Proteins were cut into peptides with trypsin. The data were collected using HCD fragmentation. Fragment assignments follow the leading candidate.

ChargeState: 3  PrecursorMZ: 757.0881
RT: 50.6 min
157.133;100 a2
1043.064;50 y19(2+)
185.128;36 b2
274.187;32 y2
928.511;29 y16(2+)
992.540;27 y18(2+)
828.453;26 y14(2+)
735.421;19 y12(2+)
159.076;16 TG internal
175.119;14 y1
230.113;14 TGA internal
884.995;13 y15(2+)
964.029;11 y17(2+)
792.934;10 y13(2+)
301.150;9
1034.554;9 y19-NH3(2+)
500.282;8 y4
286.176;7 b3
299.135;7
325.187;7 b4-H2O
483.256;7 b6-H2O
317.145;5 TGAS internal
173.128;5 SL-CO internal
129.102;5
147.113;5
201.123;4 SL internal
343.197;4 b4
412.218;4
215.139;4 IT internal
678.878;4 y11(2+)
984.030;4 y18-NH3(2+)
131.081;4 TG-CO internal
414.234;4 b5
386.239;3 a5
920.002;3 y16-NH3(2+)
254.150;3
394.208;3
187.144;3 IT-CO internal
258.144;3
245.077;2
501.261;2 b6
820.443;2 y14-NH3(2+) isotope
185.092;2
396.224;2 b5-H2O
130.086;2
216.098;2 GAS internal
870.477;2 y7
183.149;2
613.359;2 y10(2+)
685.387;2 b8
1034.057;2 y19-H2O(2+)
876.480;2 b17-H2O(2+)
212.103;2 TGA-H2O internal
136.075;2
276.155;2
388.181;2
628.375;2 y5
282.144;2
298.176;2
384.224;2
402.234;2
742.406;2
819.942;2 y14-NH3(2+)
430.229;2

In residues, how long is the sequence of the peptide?
It contains 21 residues.

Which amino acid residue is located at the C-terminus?
Arginine (R).

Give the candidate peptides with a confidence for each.
AITGASLADIMAKRNQKPEVR (confidence 99%)

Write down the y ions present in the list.
y1, y2, y4, y5, y7, y10, y11, y12, y13, y14, y15, y16, y17, y18 and y19.

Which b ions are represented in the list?
b2, b3, b4, b5, b6 and b8.

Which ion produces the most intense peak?
The ion a2 gives the peak at m/z 157.133; it corresponds to the first 2 residues (AI), charge 1+, minus CO.

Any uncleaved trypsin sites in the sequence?
2: after K13 and R14.